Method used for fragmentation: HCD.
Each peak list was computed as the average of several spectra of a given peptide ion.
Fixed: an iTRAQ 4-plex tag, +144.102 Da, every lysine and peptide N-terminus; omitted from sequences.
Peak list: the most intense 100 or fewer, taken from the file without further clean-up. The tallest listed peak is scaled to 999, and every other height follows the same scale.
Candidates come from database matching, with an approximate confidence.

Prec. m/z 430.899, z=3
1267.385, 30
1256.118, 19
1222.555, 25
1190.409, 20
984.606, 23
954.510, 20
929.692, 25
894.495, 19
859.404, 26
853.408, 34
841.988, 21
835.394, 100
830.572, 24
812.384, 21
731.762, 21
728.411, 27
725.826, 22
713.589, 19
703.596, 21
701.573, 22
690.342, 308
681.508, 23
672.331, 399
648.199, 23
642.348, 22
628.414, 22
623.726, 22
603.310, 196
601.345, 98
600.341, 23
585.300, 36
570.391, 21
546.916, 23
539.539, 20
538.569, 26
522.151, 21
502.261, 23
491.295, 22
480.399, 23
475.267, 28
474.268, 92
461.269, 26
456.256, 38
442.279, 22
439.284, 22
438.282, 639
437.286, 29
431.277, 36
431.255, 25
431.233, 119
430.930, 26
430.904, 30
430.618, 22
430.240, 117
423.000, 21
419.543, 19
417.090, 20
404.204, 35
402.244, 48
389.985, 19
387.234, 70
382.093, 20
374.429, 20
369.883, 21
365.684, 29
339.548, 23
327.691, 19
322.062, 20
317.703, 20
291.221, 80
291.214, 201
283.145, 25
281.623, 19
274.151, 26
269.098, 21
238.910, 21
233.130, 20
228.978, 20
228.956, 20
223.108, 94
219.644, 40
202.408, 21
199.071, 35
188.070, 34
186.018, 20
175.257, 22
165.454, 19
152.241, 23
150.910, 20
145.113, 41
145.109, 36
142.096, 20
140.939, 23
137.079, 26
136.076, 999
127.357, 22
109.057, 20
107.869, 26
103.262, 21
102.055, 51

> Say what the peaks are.
y1 (291.214), y2 (438.282), y2 2+ (219.644), y3 (601.345), b1 (274.151), b2 (387.234), b3 (474.268), b4 (603.310), b5 (690.342), b6 (853.408), b3-H2O (456.256), b4-H2O (585.300), b5-H2O (672.331), b6-H2O (835.394), prec 3+ (430.904), immonium E (102.055), immonium Y (136.076), cleaved tag (145.109), immonium Y 13C (137.079), y2 13C (439.284), b3 13C (475.267)

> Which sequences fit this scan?
EISESYFK, secure, 99%

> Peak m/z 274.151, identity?
The identity of the m/z 274.151 peak is b1: the first residue (E), charge 1+.

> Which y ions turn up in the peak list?
y1, y2 and y3.